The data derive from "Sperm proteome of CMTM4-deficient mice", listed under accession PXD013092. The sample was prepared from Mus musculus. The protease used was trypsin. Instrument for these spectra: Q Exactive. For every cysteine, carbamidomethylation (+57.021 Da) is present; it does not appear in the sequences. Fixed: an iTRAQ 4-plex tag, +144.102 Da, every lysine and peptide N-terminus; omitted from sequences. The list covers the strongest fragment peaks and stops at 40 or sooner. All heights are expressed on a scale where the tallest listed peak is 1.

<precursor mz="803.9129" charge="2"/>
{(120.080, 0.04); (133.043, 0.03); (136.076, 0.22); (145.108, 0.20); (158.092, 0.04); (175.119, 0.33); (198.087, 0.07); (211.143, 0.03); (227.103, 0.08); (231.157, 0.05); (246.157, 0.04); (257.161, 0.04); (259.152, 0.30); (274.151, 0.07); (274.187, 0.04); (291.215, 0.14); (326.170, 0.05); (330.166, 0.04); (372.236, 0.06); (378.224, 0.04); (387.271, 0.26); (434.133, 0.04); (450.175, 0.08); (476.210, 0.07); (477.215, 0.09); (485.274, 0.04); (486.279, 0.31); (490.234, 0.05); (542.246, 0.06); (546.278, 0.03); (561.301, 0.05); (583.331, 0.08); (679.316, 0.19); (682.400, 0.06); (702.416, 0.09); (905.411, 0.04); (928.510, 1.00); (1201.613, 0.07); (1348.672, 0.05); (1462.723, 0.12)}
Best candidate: NFGTDPEVTDLVR
Estimated confidence: almost certain
Monoisotopic mass: 1605.8120 Da | Mass error: -0.5 ppm | Residues whose order the peaks leave open: G3-D5, P6-E7, V8-D10
What each peak is: 175.119 [y1] | 274.187 [y2] | 387.271 [y3] | 702.416 [y6] | 928.510 [y8] | 1201.613 [y11] | 1348.672 [y12] | 259.152 [b1] | 679.316 [b5] | 905.411 [b7] | 158.092 [y1-NH3] | 257.161 [y2-NH3] | 485.274 [y4-NH3] | 546.278 [b4-H2O] | 231.157 [a1] | 378.224 [a2] | 227.103 [int PE] | 326.170 [int PEV] | 330.166 [int EVT] | 542.246 [int PEVTD] | 120.080 [imm. F] | 145.108 [cleaved tag]